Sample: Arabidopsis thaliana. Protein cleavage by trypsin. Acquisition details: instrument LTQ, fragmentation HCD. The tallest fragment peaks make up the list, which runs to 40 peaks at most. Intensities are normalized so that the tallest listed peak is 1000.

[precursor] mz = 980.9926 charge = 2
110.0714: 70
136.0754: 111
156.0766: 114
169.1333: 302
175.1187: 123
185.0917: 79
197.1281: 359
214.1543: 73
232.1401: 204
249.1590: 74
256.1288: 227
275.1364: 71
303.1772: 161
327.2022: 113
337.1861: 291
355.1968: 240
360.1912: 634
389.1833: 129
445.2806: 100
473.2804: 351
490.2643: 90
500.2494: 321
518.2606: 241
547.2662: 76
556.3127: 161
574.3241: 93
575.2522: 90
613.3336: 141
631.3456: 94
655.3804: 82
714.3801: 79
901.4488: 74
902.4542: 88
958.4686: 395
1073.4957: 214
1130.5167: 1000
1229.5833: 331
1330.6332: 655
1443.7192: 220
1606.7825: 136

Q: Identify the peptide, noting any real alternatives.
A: SAPVYITVGDGGNQEGLAGR
How sure: confident
Other possibilities: none in contention

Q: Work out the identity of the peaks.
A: immonium Y at 136.0754, int PV-28 at 169.1333, y1 at 175.1187, int PV at 197.1281, y2 at 232.1401, b3 at 256.1288, y3 at 303.1772, a4 at 327.2022, b4-18 at 337.1861, b4 at 355.1968, int PVY at 360.1912, y5 at 473.2804, a5 at 490.2643, b5-18 at 500.2494, b5 at 518.2606, int PVYIT at 574.3241, b6-18 at 613.3336, b6 at 631.3456, b7-18 at 714.3801, y9 at 901.4488, y10 at 958.4686, y11 at 1073.4957, y12 at 1130.5167, y13 at 1229.5833, y14 at 1330.6332, y15 at 1443.7192, y16 at 1606.7825

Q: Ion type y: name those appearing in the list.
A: y1, y2, y3, y5, y9, y10, y11, y12, y13, y14, y15 and y16.